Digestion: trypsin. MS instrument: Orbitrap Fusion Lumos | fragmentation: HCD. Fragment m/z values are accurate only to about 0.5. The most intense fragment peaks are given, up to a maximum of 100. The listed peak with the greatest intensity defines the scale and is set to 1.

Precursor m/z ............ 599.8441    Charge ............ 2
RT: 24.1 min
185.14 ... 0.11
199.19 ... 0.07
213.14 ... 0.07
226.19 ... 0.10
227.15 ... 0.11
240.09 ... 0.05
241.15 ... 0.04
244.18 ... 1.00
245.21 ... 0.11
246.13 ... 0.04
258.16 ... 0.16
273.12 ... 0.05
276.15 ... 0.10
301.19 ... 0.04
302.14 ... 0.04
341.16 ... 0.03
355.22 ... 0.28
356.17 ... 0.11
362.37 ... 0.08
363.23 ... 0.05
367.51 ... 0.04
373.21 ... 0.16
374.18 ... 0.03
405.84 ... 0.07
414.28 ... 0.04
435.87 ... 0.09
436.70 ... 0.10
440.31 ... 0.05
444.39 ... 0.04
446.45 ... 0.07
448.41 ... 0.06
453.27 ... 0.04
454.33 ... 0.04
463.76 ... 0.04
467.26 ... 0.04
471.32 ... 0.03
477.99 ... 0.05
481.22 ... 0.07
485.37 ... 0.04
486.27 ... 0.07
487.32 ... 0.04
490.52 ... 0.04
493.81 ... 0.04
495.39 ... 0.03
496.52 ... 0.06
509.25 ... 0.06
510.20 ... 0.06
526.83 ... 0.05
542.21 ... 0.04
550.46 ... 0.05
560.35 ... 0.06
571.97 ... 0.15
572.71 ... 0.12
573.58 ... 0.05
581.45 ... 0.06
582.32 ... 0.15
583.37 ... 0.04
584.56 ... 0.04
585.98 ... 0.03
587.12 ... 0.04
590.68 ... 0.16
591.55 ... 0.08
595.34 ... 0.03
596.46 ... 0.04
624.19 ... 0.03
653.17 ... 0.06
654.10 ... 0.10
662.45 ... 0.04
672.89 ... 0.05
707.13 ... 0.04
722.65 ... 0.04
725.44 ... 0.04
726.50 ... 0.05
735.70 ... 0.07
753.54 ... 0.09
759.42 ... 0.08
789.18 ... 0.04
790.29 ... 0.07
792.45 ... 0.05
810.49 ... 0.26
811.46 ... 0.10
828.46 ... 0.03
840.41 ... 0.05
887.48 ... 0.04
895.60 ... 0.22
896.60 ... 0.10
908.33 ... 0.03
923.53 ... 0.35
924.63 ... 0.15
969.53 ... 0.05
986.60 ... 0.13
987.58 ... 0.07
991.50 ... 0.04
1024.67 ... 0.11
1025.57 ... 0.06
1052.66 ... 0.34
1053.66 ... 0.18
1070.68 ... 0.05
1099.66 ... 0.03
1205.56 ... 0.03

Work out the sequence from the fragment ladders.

With m/z 599.8441 and charge 2+, the precursor has a neutral mass of 1197.674 Da.

Beginning at water plus a proton (19.018), read the y ions from the C-terminus:
y2 276.15: +257.13 = a gap (could be A + W, or E + K/Q, or R + T, in either order)
y? 662.45: +386.30 = a stretch that the mass alone does not identify
y? 759.42: +96.97 = P
y? 986.60: +227.18 = a gap (could be A + R, or K/Q + V, or L/I + N, in either order)
y? 1099.66: +113.06 = L/I
Final y -> MH+: 99.02 = V

b ladder from the N-terminus, baseline proton = 1.007:
b2 213.14: +212.13 = a gap (could be D + P, or L/I + V, in either order)
b4 440.31: +227.17 = a gap (could be A + R, or K/Q + V, or L/I + N, in either order)
b? 753.54: +313.23 = a stretch that the mass alone does not identify
b? 810.49: +56.95 = G
b? 923.53: +113.04 = L/I
b? 1052.66: +129.13 = E
From the last b ion to the whole peptide (MH+, less water): 128.01 = K/Q

b 753.54 plus y 662.45 differs from the neutral mass plus two protons by 216.30 = a gap (could be C + L/I, or D + T, or E + S, in either order)

Sequence with mass gaps: VL[gap 227.17]P[gap 216.30]GLE(K/Q). Read L as L or I.

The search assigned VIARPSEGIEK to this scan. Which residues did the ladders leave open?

227.17: AR, 227.138 by calculation
216.30: SE, 216.075 by calculation
Whole peptide: calculated 1197.672 Da, measured 1197.674.

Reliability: 99%
Peak labels:
* 923.53 = b9
* 1052.66 = b10
* 810.49 = b8
* 895.60 = a9
* 1053.66 = b10 13C
* 258.16 = y2-H2O
* 590.68 = precursor-H2O²⁺
* 924.63 = b9 13C
* 986.60 = y9
* 185.14 = a2
* 276.15 = y2
* 811.46 = b8 13C
* 753.54 = b7
* 759.42 = y7
* 213.14 = b2
* 987.58 = y9 13C
* 440.31 = b4
* 792.45 = b8-H2O
* 969.53 = y9-NH3
* 596.46 = a6
* 725.44 = a7
* 662.45 = y6
* 1099.66 = y10